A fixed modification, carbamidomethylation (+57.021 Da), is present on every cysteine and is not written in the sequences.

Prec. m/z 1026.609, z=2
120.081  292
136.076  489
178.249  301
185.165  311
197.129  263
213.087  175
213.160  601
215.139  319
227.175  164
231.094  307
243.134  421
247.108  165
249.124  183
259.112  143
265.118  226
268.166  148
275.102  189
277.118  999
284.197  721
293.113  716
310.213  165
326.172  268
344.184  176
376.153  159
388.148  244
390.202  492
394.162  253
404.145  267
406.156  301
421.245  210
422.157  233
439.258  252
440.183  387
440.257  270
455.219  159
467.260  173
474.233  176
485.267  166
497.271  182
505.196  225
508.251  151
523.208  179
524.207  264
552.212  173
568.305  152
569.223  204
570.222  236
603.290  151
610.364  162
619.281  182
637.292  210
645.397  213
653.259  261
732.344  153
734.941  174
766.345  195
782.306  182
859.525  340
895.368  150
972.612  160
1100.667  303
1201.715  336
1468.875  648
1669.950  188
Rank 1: VLAVGGSPGLTGAITLAATAALK
Confidence: probable
Chemical formula: C92H162N24O28
Calculated monoisotopic mass: 2051.1990 Da
Matched intensity: 25%
Stretches of unproven order: V1-L2, G5-S7, P8-L10, G12-A13, T15-L16, A17-K23
Assigned peaks:
645.397,y7
859.525,y9
972.612,y10
1100.667,y12
1201.715,y13
1468.875,y16
734.941,y16^2+
1669.950,y19
213.160,b2
284.197,b3
185.165,a2
268.166,internal PGL
497.271,internal PGLTGA

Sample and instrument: The sample comes from Moorella thermoacetica ATCC 39073. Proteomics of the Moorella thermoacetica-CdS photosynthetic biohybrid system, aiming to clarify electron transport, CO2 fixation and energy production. Recorded for this sample: strain: ATCC 39073. The protease here was trypsin. Acquisition details: instrument Orbitrap Fusion Lumos, fragmentation HCD.